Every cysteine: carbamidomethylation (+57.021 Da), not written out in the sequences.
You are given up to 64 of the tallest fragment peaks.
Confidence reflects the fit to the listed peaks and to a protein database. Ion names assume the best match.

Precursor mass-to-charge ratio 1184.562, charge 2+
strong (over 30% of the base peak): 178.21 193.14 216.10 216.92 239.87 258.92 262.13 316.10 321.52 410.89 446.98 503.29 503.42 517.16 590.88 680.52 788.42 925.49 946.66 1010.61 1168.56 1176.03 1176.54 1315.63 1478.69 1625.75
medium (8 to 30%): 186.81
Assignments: 216.10 (b2+), 503.29 (y5+), 788.42 (y8+), 925.49 (y9+), 1168.56 (y12+), 1176.03 (precursor-NH3++), 1176.54 (precursor-NH3++ iso1), 1315.63 (y13+), 1478.69 (y14+), 1625.75 (y15+)
Peptide call: TNWLNNFYFGGEHGVEGSIAR (0.90)
Mods: none
Calculated monoisotopic mass: 2367.1032 Da
Explained intensity: 50%
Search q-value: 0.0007
Organism: Mycolicibacterium smegmatis
Precursor neutral mass: 2367.109 Da
Residues whose order the peaks leave open: T1-N2, W3-N6, G10-E12, G14-E16, G17-R21

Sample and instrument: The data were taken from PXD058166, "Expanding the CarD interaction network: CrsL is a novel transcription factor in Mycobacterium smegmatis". The sample is from Mycolicibacterium smegmatis. Conditions of this sample: material: cells; genotype: wild type (untagged); time: exponential phase (6 h); medium: Middlebrook 7H9 with 0.2% glycerol and 0.05% Tween 80; extract: anti-FLAG immunoprecipitation eluate. Digestion: trypsin. Spectra were acquired by HCD fragmentation; the instrument was Orbitrap Fusion Lumos.